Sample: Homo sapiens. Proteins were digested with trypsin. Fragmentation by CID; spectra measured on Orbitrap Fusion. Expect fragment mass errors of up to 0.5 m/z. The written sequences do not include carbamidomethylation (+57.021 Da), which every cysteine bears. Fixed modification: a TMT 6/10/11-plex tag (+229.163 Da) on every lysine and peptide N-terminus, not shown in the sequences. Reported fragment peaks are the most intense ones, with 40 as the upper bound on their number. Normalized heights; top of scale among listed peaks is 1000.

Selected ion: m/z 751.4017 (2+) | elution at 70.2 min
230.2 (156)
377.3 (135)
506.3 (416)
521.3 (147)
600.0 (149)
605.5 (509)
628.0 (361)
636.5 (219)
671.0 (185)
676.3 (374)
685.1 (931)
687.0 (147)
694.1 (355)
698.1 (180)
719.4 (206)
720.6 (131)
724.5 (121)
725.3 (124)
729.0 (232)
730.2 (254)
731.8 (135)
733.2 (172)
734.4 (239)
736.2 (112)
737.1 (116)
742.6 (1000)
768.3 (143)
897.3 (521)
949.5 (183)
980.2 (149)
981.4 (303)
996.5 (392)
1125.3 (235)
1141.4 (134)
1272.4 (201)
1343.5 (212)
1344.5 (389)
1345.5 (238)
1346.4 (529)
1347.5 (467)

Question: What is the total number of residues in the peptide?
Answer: Length: 8 residues.

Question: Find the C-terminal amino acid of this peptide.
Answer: Residue: aspartate (D).

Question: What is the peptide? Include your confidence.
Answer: FEVYEKND, 0.99

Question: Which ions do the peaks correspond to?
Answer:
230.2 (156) y2-H2O
377.3 (135) b1
506.3 (416) b2
521.3 (147) n/a
600.0 (149) n/a
605.5 (509) y3 or b3
628.0 (361) b6²⁺
636.5 (219) n/a
671.0 (185) n/a
676.3 (374) n/a
685.1 (931) b7²⁺
687.0 (147) n/a
694.1 (355) n/a
698.1 (180) n/a
719.4 (206) n/a
720.6 (131) n/a
724.5 (121) n/a
725.3 (124) n/a
729.0 (232) n/a
730.2 (254) n/a
731.8 (135) n/a
733.2 (172) n/a
734.4 (239) y4
736.2 (112) n/a
737.1 (116) n/a
742.6 (1000) parent-H2O²⁺
768.3 (143) b4
897.3 (521) y5
949.5 (183) n/a
980.2 (149) n/a
981.4 (303) n/a
996.5 (392) y6
1125.3 (235) n/a
1141.4 (134) n/a
1272.4 (201) n/a
1343.5 (212) n/a
1344.5 (389) n/a
1345.5 (238) n/a
1346.4 (529) n/a
1347.5 (467) n/a